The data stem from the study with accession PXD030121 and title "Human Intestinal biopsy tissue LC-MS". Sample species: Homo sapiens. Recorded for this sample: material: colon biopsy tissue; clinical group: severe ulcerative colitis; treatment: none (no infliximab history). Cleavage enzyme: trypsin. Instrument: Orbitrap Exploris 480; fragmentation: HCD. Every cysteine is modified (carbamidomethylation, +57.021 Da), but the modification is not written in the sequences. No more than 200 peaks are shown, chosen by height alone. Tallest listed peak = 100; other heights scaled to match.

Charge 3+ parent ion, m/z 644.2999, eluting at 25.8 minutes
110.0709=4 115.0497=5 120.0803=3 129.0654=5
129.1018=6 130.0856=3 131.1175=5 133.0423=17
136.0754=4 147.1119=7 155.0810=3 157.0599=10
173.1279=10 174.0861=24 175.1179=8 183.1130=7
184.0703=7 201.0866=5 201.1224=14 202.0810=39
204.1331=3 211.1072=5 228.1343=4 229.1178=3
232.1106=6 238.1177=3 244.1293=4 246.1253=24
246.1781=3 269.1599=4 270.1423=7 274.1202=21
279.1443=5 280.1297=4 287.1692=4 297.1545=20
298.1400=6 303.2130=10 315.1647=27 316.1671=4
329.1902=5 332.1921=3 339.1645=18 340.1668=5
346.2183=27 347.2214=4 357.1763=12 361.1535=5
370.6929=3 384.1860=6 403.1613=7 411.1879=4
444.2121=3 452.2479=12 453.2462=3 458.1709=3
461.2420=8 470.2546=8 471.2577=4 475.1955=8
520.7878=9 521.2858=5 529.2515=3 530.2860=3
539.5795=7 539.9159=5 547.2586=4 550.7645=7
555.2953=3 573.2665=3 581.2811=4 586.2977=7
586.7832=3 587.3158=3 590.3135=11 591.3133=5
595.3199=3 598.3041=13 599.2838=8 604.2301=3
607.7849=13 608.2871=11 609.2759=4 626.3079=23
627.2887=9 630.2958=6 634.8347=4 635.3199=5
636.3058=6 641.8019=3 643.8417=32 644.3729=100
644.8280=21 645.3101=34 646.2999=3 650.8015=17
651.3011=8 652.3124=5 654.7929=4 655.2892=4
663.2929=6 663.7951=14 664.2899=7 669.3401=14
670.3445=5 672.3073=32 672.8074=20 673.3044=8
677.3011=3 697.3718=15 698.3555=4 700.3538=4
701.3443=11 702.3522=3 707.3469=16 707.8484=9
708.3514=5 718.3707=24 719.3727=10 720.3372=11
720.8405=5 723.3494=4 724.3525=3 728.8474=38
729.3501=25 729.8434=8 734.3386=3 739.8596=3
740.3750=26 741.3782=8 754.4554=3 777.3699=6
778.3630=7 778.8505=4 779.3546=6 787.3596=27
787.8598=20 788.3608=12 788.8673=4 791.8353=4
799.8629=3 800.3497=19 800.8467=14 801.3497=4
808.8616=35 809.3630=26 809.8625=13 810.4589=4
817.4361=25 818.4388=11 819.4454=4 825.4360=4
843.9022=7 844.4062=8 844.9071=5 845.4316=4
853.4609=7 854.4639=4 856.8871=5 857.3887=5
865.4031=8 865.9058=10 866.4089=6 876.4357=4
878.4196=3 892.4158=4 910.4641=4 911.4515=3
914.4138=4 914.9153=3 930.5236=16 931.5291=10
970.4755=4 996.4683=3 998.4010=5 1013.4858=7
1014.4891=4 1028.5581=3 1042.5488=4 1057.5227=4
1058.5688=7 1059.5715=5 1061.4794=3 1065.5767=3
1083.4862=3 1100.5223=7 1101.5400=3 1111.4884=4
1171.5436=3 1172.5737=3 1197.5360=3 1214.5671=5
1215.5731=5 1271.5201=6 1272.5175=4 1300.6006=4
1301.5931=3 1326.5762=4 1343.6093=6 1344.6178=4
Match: NSLCIENSCIAAHDK(+43.01)R 0.90
Elemental formula: C76H127N27O28S2; Theoretical neutral mass: 1929.8785 Da; Bonds covered: 14 of 15; Source protein: Transforming growth factor-beta-induced protein ig-h3 (TGFBI, Q15582); Species: Homo sapiens; Neutral mass: 1929.878 Da; Stretches of unproven order: N1-S2
Peak labels:
110.07: H immonium
133.04: C(cam) immonium
173.13: internal-SL-CO
174.09: a2
175.12: y1
183.11: internal-SL-H2O
184.07: b2-H2O
201.12: internal-SL
202.08: b2
246.13: internal-LC-CO
274.12: internal-LC
287.17: a3
297.15: b3-H2O
298.14: b3-NH3
315.16: b3
316.17: b3 isotope
329.19: y2-NH3
339.16: internal-IEN-H2O
340.17: internal-IEN-H2O isotope
346.22: y2
347.22: y2 isotope
357.18: internal-IEN
361.15: internal-SLC
370.69: y6^2
403.16: internal-CIE
458.17: b4-NH3
461.24: y3
475.20: b4
539.58: y13^3
539.92: y13^3 isotope
550.76: y9^2
581.28: y4-NH3
598.30: y4
607.78: y10^2
608.29: y10^2 isotope
652.31: y5-NH3
663.80: y11-NH3^2
669.34: y5
670.34: y5 isotope
672.31: y11^2
672.81: y11^2 isotope
673.30: y11^2 2nd isotope
720.34: y12-NH3^2
720.84: y12-NH3^2 isotope
723.35: y6-NH3
724.35: y6-NH3 isotope
728.85: y12^2
729.35: y12^2 isotope
740.38: y6
741.38: y6 isotope
799.86: y13-H2O^2
800.35: y13-NH3^2
800.85: y13-NH3^2 isotope
801.35: y13-NH3^2 2nd isotope
808.86: y13^2
809.36: y13^2 isotope
809.86: y13^2 2nd isotope
853.46: y7
854.46: y7 isotope
856.89: y14-NH3^2
857.39: y14-NH3^2 isotope
865.40: y14^2
865.91: y14^2 isotope
866.41: y14^2 2nd isotope
996.47: y8-NH3
1013.49: y8
1014.49: y8 isotope
1083.49: y9-NH3
1100.52: y9
1197.54: y10-NH3
1214.57: y10
1215.57: y10 isotope
1326.58: y11-NH3
1343.61: y11
1344.62: y11 isotope